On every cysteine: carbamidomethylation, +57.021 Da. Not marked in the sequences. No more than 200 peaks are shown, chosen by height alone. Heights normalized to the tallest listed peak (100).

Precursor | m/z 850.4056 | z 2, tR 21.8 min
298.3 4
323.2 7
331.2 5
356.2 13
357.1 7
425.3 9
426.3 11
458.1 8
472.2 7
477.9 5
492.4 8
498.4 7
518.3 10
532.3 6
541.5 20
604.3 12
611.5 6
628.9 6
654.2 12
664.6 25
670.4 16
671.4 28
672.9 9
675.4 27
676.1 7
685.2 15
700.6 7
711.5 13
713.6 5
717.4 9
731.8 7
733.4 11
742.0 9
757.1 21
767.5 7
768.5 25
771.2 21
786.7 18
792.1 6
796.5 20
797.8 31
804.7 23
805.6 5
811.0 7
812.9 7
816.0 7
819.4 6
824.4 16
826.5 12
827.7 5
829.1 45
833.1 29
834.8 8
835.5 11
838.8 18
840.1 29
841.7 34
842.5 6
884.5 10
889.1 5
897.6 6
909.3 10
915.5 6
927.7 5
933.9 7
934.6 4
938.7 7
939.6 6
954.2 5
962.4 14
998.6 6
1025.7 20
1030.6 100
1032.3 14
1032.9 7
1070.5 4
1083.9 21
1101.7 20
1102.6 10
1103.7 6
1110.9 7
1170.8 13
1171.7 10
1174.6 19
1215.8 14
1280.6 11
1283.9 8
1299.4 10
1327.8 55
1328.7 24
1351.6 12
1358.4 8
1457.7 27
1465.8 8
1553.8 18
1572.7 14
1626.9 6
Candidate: KDEPEAPEEGSEALAK
Reliability: 99%
Close rivals: nothing close
Mods: none
Molecular formula: C71H114N18O30
Monoisotopic mass: 1698.7948 Da
Bonds covered: 9 of 15
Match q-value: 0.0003
Source protein: Protein RecA (recA, A0ABT5UK38)
Position in protein: 345-360
Neutral mass: 1698.797 Da
Stretches of unproven order: D2-E3, P4-E5, G10-A13
Peak labels:
1030.6 y10
1327.8 y13
841.7 precursor-H2O^2
675.4 y7
664.6 y13^2
1328.7 y13+i
1101.7 y11
1025.7 b9
1553.8 b15
786.7 y15^2
670.4 b6
356.2 b3-NH3
1280.6 b12-H2O
1102.6 y11+i
742.0 b14^2
1465.8 b14-NH3
767.5 b7
915.5 y9-H2O
331.2 y3

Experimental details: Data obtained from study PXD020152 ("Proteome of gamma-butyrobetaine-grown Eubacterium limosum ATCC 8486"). Sample: Eubacterium limosum. Experimental condition: strain: ATCC 8486; genome: CP019962.1; material: cells; treatment: gamma-butyrobetaine as growth substrate; dose: 50 mM; medium: defined anaerobic low salt medium. Digest: trypsin. Acquisition instrument: Orbitrap Fusion. Fragment tolerance: 0.5 m/z.